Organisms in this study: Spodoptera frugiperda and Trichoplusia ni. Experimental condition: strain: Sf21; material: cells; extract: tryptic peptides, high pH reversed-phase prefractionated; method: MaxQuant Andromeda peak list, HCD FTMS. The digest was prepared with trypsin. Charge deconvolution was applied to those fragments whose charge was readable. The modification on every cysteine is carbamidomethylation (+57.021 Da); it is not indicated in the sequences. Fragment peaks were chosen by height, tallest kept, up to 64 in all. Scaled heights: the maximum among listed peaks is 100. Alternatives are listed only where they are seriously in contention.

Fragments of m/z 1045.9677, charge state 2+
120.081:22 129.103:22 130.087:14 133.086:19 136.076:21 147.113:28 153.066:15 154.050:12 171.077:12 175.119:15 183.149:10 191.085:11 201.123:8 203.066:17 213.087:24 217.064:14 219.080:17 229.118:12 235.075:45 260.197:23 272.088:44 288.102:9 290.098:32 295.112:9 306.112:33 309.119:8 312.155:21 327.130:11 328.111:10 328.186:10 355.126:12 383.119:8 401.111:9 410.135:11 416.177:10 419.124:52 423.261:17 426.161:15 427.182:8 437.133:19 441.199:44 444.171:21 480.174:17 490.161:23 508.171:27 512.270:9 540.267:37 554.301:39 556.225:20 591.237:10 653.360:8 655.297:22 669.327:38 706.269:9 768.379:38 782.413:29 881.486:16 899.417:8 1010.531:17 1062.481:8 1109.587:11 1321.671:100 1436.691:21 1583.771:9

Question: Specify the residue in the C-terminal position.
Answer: Lysine, symbol K.

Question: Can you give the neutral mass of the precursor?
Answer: The expression (m/z − 1.00728) × 2 evaluates to 2089.921 Da.

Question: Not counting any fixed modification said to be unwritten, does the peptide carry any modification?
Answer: Yes, report oxidation on M4.

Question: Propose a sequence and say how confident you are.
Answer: SDSM(ox)AFDPDVEVIDMYLK
Confidence in the match: 99%

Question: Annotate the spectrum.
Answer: 147.11 y1+, 260.20 y2+, 423.26 y3+, 554.30 y4+, 669.33 y5+, 782.41 y6+, 881.49 y7+, 1010.53 y8+, 1109.59 y9+, 1321.67 y11+, 1436.69 y12+, 1583.77 y13+, 203.07 b2+, 290.10 b3+, 437.13 b4+, 508.17 b5+, 129.10 y1-H2O+, 130.09 y1-NH3+, 272.09 b3-H2O+, 419.12 b4-H2O+, 444.17 b5-CH4SO+, 490.16 b5-H2O+, 591.24 b6-CH4SO+, 706.27 b7-CH4SO+, 480.17 a5+, 191.09 int M(ox)A-CO, 201.12 int VE-CO, 213.09 int DP, 217.06 int SM(ox)-H2O, 219.08 int M(ox)A, 229.12 int VE, 235.08 int SM(ox), 288.10 int SM(ox)A-H2O, 295.11 int MY, 306.11 int SM(ox)A, 312.16 int PDV, 328.11 int DPD, 328.19 int VEV, 410.14 int DMY, 427.18 int DPDV, 441.20 int PDVE, 540.27 int PDVEV, 120.08 F immonium, 136.08 Y immonium